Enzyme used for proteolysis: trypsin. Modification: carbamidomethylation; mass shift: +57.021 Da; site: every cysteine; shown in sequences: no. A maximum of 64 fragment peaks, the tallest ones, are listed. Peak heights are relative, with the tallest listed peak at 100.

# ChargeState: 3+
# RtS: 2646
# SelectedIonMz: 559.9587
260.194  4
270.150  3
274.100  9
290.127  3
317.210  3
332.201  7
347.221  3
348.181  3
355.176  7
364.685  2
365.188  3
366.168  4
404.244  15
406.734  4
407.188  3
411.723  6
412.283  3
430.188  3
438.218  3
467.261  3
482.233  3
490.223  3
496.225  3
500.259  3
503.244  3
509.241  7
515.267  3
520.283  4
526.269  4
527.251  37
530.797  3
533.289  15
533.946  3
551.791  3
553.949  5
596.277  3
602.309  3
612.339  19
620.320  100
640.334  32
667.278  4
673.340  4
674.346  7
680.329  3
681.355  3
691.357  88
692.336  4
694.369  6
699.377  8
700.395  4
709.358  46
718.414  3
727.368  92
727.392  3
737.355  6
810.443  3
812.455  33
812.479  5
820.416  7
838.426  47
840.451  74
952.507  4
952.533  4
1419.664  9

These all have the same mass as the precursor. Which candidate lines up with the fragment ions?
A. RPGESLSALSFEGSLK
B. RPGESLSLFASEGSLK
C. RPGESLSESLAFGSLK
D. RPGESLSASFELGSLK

(B)

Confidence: confident, 99%
Interpreted peaks: 260.194 (y2+), 274.100 (int(GES)), 404.244 (y4+), 411.723 (b8-H2O++), 509.241 (b5-H2O+), 527.251 (b5+), 533.289 (y5+), 602.309 (y6-H2O+), 612.339 (a6+), 620.320 (y6+), 640.334 (b6+), 673.340 (y7-H2O+), 691.357 (y7+), 699.377 (a7+), 709.358 (b7-H2O+), 727.368 (b7+), 812.455 (a8+), 820.416 (y8-H2O+), 838.426 (y8+), 840.451 (b8+)